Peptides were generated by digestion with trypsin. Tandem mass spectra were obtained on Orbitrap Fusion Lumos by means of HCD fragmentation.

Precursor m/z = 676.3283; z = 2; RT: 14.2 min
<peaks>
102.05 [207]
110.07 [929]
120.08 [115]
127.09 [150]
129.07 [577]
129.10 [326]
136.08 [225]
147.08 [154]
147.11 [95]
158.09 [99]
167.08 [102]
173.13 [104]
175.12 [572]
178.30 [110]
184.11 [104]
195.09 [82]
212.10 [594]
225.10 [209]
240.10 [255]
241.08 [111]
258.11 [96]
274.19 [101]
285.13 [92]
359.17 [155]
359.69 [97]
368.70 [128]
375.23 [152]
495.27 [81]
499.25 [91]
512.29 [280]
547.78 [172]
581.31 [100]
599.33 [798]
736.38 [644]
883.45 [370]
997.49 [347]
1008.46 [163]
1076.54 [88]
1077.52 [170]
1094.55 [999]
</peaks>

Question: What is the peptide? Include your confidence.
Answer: EQPNFHSHTVR 99%

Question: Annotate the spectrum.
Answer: 102.05 a1, 110.07 immonium H, 120.08 immonium F, 158.09 y1-NH3, 175.12 y1, 184.11 internal PN-CO, 212.10 internal PN, 225.10 internal HS, 240.10 b2-H2O, 241.08 b2-NH3, 258.11 b2, 274.19 y2, 285.13 internal FH, 359.17 internal PNF, 359.69 y6-H2O^2, 368.70 y6^2, 375.23 y3, 495.27 y4-NH3, 499.25 y8^2, 512.29 y4, 547.78 y9^2, 581.31 y5-H2O, 599.33 y5, 736.38 y6, 883.45 y7, 997.49 y8, 1076.54 y9-H2O, 1077.52 y9-NH3, 1094.55 y9